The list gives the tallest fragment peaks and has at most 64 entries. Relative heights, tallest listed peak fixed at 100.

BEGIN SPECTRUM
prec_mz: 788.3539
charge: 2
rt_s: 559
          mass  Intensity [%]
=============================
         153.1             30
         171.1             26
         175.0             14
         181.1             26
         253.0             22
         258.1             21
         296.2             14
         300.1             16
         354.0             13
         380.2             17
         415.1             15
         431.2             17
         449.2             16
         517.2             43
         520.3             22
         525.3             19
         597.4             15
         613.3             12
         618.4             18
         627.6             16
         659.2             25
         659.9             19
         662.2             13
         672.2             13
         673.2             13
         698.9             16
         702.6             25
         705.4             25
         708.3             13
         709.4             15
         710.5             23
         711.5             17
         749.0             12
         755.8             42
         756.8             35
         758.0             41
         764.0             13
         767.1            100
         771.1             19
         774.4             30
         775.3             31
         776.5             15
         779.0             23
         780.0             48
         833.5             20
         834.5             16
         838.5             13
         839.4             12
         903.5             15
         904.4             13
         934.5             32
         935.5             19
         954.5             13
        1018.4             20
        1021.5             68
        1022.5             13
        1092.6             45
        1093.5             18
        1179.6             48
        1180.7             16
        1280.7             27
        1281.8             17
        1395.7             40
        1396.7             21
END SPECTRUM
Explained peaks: 175.0 -> y1, 517.2 -> y5, 618.4 -> y6, 705.4 -> y7, 833.5 -> y8, 934.5 -> y9, 1021.5 -> y10, 1092.6 -> y11, 1179.6 -> y12, 1280.7 -> y13, 1395.7 -> y14, 181.1 -> b1, 296.2 -> b2, 153.1 -> a1, 935.5 -> y9 iso1, 1022.5 -> y10 iso1, 1093.5 -> y11 iso1, 1180.7 -> y12 iso1, 1281.8 -> y13 iso1, 1396.7 -> y14 iso1
Peptide candidates:
  [Carbamyl]-HDTSASTQSTPASSR [probable, 85%]
Chemical formula: C60H98N22O28; Monoisotopic mass: 1574.6921 Da; Precursor error: +0.7 ppm; Explained intensity: 37%; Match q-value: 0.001; Protein: Spectrin beta chain, non-erythrocytic 1 (Sptbn1, Q62261); Residues: 2310-2324; Organism: Mus musculus; Order not shown by the fragments: P11-S14

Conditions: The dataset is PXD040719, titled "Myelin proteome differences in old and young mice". This sample is of Mus musculus origin. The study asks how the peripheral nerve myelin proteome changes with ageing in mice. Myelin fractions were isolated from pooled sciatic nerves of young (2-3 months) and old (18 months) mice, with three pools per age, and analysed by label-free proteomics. Experimental condition: strain: C57BL/6J; material: sciatic nerve myelin fraction (pooled nerves); extract: myelin isolated by sucrose gradient ultracentrifugation. Digestion enzyme: trypsin. Fragmentation by HCD; spectra measured on Orbitrap Fusion Lumos. Low-resolution MS/MS; allow 0.5 m/z on fragment masses.